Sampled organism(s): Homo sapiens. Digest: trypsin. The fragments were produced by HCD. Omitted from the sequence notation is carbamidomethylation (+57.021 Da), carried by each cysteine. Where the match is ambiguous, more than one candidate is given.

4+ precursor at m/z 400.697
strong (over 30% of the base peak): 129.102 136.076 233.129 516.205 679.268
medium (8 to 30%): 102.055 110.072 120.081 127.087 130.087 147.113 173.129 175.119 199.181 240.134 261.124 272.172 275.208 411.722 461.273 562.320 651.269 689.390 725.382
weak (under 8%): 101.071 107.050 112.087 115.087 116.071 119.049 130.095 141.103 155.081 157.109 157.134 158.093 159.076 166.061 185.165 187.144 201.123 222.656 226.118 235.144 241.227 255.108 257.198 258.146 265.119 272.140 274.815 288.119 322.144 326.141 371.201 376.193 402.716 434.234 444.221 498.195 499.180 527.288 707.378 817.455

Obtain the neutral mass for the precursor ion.
Using (m/z − 1.00728) × 4, the mass is 1598.759 Da.

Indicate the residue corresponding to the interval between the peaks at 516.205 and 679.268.
The spacing comes out at 163.063. That corresponds to tyrosine (Y), residue mass 163.063.

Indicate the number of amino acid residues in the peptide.
The peptide is 13 residues long.

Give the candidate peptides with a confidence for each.
1. DREDYVPYTGEKK [99%]

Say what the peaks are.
{"imm. E": 102.055, "imm. R-NH3": 112.087, "y1-H2O": 129.102, "y1-NH3": 130.087, "imm. Y": 136.076, "y1": 147.113, "int TG": 159.076, "int PY-CO": 233.129, "int EK-H2O": 240.134, "b2-NH3": 255.108, "y2-H2O": 257.198, "int EK": 258.146, "int PY": 261.124, "int YT": 265.119, "y7 3+": 274.815, "y2": 275.208, "int TGE": 288.119, "y7-H2O 2+": 402.716, "y7 2+": 411.722, "y4": 461.273, "b4-H2O": 498.195, "b4-NH3": 499.180, "b4": 516.205, "y5": 562.320, "a5": 651.269, "b5": 679.268, "y6-H2O": 707.378, "y6": 725.382}

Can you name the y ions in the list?
y1, y2, y4, y5, y6 and y7.

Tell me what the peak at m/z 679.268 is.
Peak at m/z 679.268, assigned b5: the first 5 residues (DREDY), charge 1+.

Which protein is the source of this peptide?
Tropomodulin-3 (TMOD3, Q9NYL9), residues 82 to 94.

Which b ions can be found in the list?
b4 and b5.